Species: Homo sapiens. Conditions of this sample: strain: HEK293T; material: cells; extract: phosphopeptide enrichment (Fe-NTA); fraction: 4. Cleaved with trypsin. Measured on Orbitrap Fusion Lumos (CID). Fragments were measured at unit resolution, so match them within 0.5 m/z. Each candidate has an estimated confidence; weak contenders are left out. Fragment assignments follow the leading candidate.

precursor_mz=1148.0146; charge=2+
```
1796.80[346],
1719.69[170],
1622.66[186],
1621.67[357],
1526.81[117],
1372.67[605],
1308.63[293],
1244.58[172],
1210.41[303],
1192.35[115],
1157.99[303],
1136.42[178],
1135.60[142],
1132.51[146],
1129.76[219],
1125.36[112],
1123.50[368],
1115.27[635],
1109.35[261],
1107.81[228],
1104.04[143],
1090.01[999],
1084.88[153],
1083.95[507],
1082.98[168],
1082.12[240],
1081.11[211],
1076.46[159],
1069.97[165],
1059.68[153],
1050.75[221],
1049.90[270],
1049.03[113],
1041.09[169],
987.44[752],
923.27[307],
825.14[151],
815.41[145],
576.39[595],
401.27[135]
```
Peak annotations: 987.44 = b9+, 1115.27 = b11+, 1372.67 = b14+, 576.39 = b4+, 1621.67 = y19-H3PO4+, 1796.80 = b20-H3PO4+, 923.27 = y9+, 1210.41 = y14-H3PO4+, 1308.63 = y14+, 1244.58 = b12+, 1719.69 = y19+, 815.41 = b7+, 401.27 = y3+ or a3+, 1526.81 = b16+
Proposed peptides:
1. (tmt)-AGAFPAAGDAGEGAPGGGSS(ph)PER - likely, 80%
2. (tmt)-AGAFPAAGDAGEGAPGGGS(ph)SPER - unlikely, 10%
Protein match: Proline and serine-rich protein 2 (PROSER2, Q86WR7); Location: 293-315; Taxon: Homo sapiens; Observed mass: 2294.015 Da